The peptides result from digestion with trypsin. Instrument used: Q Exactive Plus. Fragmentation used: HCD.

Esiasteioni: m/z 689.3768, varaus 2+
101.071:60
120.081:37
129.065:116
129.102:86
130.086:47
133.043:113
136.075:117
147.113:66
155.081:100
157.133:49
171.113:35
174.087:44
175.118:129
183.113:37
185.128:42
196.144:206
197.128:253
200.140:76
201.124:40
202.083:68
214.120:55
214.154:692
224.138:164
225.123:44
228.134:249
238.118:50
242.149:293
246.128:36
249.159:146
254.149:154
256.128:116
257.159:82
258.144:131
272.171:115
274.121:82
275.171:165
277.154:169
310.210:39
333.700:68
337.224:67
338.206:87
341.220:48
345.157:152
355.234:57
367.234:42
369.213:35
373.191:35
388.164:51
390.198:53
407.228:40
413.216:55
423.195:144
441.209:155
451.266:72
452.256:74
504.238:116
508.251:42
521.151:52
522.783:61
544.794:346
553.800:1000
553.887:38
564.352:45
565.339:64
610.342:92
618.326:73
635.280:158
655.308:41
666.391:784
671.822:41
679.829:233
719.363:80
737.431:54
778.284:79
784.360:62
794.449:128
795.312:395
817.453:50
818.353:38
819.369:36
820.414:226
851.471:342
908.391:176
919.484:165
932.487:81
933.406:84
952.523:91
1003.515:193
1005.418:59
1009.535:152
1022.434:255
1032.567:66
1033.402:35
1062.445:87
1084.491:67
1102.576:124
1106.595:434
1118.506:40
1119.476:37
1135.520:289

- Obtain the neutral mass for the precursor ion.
  A neutral mass of 1376.739 Da follows from (m/z − 1.00728) × 2.

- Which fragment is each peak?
  y_1 (175.118); y_2 (272.171); y_6 (666.391); y_7 (737.431); y_8 (794.449); y_9 (851.471); y_10 (952.523); y_11 (1009.535); y_12^2+ (553.800); y_13^2+ (610.342); b_4 (369.213); y_12-H2O^2+ (544.794); b_3-H2O (254.149); a_4 (341.220); int. PGT-H2O (238.118); int. PGT (256.128); int. PGTGGA (441.209)

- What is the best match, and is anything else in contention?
  ASLPGTGGAPPSIPR
ID confidence: very strong
Probable co-eluting peptide: QIINIC[Carbamidomethyl]MNDQK (2+), giving y_1 (147.113); b_2 (242.149); y_2 (275.171); b_3 (355.234); y_3 (390.198); y_4 (504.238); y_5 (635.280); y_6 (795.312); y_7 (908.391); y_8 (1022.434); y_9 (1135.520)